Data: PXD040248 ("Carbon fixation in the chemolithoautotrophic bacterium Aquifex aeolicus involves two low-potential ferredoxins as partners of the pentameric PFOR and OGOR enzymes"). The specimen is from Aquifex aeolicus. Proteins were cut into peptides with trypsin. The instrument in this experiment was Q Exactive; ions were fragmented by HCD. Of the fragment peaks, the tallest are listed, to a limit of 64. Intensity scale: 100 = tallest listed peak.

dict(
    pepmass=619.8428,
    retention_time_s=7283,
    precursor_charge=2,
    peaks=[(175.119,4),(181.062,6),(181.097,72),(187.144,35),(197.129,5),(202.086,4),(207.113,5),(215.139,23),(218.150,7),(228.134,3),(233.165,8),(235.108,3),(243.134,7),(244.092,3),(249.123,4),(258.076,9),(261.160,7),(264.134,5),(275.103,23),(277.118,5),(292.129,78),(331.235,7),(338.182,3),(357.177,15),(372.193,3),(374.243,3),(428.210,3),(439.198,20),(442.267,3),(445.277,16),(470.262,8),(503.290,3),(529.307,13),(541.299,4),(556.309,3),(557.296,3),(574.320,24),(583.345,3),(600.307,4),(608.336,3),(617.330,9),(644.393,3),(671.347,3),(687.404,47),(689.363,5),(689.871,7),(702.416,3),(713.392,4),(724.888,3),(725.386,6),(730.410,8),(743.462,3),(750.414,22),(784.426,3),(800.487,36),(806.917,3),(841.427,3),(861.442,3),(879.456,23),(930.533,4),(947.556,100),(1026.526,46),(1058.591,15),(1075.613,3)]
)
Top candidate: YQFIIENLAK
Confidence: 0.99
Modified residues: none
Formula: C59H91N13O16
Mass error: +0.3 ppm
Matched intensity: 59%
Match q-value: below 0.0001
Explained peaks:
m/z 215.14: int. IE-CO
m/z 218.15: y2
m/z 228.13: int. NL
m/z 233.17: int. FI-CO
m/z 243.13: int. IE
m/z 244.09: int. EN
m/z 261.16: int. FI
m/z 264.13: a2
m/z 275.10: b2-NH3
m/z 292.13: b2
m/z 331.24: y3
m/z 357.18: int. IEN
m/z 374.24: int. FII
m/z 439.20: b3
m/z 445.28: y4
m/z 470.26: int. IIEN
m/z 503.29: int. FIIE
m/z 529.31: y9-H2O 2+
m/z 556.31: y5-H2O
m/z 557.30: y5-NH3
m/z 574.32: y5
m/z 687.40: y6
m/z 800.49: y7
m/z 930.53: y8-NH3
m/z 947.56: y8
m/z 1058.59: y9-NH3
m/z 1075.61: y9